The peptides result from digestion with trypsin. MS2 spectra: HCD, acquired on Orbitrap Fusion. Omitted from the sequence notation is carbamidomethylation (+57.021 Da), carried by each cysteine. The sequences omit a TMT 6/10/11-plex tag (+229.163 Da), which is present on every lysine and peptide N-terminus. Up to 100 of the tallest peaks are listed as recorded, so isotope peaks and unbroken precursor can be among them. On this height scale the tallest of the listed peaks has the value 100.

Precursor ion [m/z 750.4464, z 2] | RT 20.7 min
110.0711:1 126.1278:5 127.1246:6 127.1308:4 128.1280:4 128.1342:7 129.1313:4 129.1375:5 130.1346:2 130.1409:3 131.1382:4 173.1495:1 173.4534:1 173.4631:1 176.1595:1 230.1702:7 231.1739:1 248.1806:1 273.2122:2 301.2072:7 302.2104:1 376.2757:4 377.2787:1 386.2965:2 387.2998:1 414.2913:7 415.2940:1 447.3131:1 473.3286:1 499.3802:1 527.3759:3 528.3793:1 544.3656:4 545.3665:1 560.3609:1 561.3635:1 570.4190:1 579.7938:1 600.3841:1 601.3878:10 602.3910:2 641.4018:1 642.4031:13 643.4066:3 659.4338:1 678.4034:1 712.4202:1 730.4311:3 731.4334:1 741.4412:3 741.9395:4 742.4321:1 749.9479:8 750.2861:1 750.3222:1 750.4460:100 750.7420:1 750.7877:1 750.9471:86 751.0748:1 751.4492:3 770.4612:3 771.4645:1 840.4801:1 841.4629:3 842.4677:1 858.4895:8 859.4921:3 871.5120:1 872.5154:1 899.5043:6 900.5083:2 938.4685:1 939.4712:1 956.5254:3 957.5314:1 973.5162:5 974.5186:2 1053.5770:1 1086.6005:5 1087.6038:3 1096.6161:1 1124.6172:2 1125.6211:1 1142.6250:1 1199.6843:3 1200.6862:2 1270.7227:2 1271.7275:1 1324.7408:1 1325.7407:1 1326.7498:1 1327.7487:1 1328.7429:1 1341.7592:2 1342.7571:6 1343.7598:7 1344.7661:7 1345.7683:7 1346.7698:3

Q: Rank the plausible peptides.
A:
1. AILDQEGPAK (0.99)

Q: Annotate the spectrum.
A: 126.1278 reporter ion, 127.1246 reporter ion, 127.1308 reporter ion, 128.1280 reporter ion, 128.1342 reporter ion, 129.1313 reporter ion, 129.1375 reporter ion, 130.1346 reporter ion, 130.1409 reporter ion, 131.1382 reporter ion, 230.1702 cleaved tag, 231.1739 cleaved tag isotope, 273.2122 a1, 301.2072 b1, 302.2104 b1 isotope, 376.2757 y1, 377.2787 y1 isotope, 386.2965 a2, 387.2998 a2 isotope, 414.2913 b2, 415.2940 b2 isotope, 447.3131 y2, 499.3802 a3, 527.3759 b3, 528.3793 b3 isotope, 544.3656 y3, 545.3665 y3 isotope, 601.3878 y4, 602.3910 y4 isotope, 642.4031 b4, 643.4066 b4 isotope, 712.4202 y5-H2O, 730.4311 y5, 731.4334 y5 isotope, 741.4412 precursor-H2O++, 741.9395 precursor-NH3++, 750.4460 precursor++, 750.9471 precursor++ isotope, 751.4492 precursor++ 2nd isotope, 770.4612 b5, 771.4645 b5 isotope, 840.4801 y6-H2O, 841.4629 y6-NH3, 842.4677 y6-NH3 isotope, 858.4895 y6, 859.4921 y6 isotope, 871.5120 a6, 872.5154 a6 isotope, 899.5043 b6, 900.5083 b6 isotope, 956.5254 b7, 957.5314 b7 isotope, 973.5162 y7, 974.5186 y7 isotope, 1053.5770 b8, 1086.6005 y8, 1087.6038 y8 isotope, 1096.6161 a9, 1124.6172 b9, 1125.6211 b9 isotope, 1199.6843 y9, 1200.6862 y9 isotope

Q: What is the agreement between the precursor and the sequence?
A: m/z calculated: 750.4453. Resulting error: +1.4 ppm.

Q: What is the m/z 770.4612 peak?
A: Assignment for m/z 770.4612: b5, i.e. the first 5 residues (AILDQ), charge 1+.

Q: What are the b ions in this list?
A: b1, b2, b3, b4, b5, b6, b7, b8 and b9.

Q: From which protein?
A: Tektin-1 (TEKT1, Q969V4), residues 302 to 311.